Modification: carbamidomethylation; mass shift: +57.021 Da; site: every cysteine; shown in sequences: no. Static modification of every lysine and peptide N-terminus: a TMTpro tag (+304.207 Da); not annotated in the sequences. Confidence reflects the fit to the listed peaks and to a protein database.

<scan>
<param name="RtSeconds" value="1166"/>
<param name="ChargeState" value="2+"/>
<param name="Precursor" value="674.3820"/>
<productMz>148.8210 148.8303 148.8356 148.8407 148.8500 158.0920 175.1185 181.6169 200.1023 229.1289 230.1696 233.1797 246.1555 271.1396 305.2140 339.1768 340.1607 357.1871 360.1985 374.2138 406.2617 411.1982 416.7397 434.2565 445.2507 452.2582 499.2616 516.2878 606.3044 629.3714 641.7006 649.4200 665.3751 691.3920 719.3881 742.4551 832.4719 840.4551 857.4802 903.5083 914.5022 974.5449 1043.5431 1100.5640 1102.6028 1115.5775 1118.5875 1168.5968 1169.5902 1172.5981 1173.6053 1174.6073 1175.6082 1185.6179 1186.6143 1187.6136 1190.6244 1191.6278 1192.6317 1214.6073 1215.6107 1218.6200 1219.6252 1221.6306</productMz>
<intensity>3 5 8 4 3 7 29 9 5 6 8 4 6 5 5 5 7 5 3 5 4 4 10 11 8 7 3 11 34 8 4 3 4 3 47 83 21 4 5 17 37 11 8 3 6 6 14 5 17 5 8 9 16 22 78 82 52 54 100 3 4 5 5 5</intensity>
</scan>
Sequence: EGDLIAAQAR (near certain, 99%)
Calculated mass: 1346.7479 Da
Error: +1.2 ppm
Explained intensity: 39%
Source protein: Prelamin-A/C (LMNA, P02545)
Residues: 124-133
Fragment assignments: 158.09: y1-NH3+, 175.12: y1+, 229.13: y2-NH3+, 246.16: y2+, 271.14: internal-AAQ, 305.21: cleaved tag, 357.19: y3-NH3+, 374.21: y3+, 406.26: a1+, 434.26: b1+, 445.25: y4+, 499.26: y5-NH3+, 516.29: y5+, 606.30: b3+, 629.37: y6+, 665.38: prec-H2O++, 691.39: a4+, 719.39: b4+, 742.46: y7+, 832.47: b5+, 840.46: y8-NH3+, 857.48: y8+, 903.51: b6+, 914.50: y9+, 974.54: b7+, 1102.60: b8+

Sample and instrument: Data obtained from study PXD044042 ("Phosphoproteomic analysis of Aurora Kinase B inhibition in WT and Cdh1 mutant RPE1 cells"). The biological source of the sample is Homo sapiens. The sample: strain: RPE1; material: cells; tmt mix: wild type and Cdh1 mutant, barasertib and untreated. Proteolysis was carried out with trypsin. MS2 spectra: HCD, acquired on Orbitrap Eclipse.